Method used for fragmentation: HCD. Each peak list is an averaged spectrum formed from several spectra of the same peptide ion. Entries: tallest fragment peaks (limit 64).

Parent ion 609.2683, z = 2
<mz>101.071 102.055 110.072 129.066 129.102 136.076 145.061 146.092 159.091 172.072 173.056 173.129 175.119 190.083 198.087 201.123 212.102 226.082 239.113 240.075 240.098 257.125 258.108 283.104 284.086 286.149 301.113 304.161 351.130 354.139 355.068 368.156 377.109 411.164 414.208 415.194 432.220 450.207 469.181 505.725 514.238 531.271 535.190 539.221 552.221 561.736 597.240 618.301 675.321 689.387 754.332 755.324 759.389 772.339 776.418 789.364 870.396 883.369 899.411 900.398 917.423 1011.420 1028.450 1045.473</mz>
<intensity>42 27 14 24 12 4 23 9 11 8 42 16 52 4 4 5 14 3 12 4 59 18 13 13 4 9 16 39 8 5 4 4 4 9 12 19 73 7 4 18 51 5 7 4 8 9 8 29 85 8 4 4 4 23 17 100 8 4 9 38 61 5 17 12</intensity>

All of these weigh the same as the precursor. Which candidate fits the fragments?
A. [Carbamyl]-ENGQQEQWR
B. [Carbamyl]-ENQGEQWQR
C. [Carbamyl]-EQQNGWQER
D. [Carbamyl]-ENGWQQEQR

C

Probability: 0.99
Interpreted peaks: 789.364 y(6), 675.321 y(5), 432.220 y(3), 917.423 y(7), 240.098 int. QE-H2O, 175.119 y(1), 514.238 y(8)-H2O^2, 173.056 b(1), 101.071 immonium Q, 304.161 y(2), 900.398 y(7)-NH3, 618.301 y(4), 102.055 immonium E, 145.061 a(1), 772.339 y(6)-NH3, 415.194 y(3)-NH3, 257.125 int. QQ, 1028.450 y(8)-NH3, 301.113 b(2), 258.108 int. QE, 283.104 b(2)-H2O, 1045.473 y(8), 414.208 y(3)-H2O, 159.091 immonium W, 286.149 y(2)-H2O, 899.411 y(7)-H2O, 411.164 b(3)-H2O, 172.072 int. NG, 450.207 y(7)-H2O^2, 284.086 b(2)-NH3